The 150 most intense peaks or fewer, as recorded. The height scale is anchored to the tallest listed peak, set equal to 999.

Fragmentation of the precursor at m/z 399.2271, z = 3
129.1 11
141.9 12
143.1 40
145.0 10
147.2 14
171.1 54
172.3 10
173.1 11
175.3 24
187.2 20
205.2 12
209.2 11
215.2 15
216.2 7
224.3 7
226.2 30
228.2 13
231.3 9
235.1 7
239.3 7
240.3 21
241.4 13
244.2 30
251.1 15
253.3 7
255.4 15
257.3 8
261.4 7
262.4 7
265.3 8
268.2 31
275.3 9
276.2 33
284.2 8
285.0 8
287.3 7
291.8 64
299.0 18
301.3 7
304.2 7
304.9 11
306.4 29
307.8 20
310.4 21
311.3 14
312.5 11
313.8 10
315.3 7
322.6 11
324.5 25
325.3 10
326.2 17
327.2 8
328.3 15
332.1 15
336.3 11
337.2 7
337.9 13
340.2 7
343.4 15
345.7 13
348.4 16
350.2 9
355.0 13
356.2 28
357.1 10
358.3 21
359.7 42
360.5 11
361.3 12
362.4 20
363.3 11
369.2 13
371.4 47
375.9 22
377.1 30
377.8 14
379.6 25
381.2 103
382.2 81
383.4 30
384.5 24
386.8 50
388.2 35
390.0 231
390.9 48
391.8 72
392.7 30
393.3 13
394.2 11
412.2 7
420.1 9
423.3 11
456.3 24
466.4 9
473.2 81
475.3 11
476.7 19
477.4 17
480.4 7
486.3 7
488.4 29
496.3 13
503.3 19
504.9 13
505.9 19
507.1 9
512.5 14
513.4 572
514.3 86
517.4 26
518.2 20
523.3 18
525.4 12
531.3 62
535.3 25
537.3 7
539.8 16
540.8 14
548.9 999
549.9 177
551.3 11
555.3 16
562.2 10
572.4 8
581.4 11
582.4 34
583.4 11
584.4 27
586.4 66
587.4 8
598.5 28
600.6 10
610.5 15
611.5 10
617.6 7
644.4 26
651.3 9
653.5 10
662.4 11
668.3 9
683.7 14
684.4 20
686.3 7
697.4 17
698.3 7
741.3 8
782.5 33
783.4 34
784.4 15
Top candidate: VADKPVIDNPK, probability 99%
Modified residues: none | Molecular formula: C53H90N14O17 | Monoisotopic mass: 1194.6608 Da | Error: -1.1 ppm | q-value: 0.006 | Order taken from the database: D3-K4, P5-V6, P10-K11
Peak annotations: 548.9 (y10^2); 513.4 (y9^2); 473.2 (y4); 391.8 (y7^2); 586.4 (y5); 171.1 (b2); 143.1 (a2); 782.5 (y7); 244.2 (y2); 358.3 (y3); 587.4 (y5 iso1)

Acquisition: The study covers Bathymodiolus thermophilus and Bathymodiolus azoricus. Sample details: material: gill tissue. Proteolytic enzyme: trypsin. The fragment scans are low resolution (about ±0.5 m/z).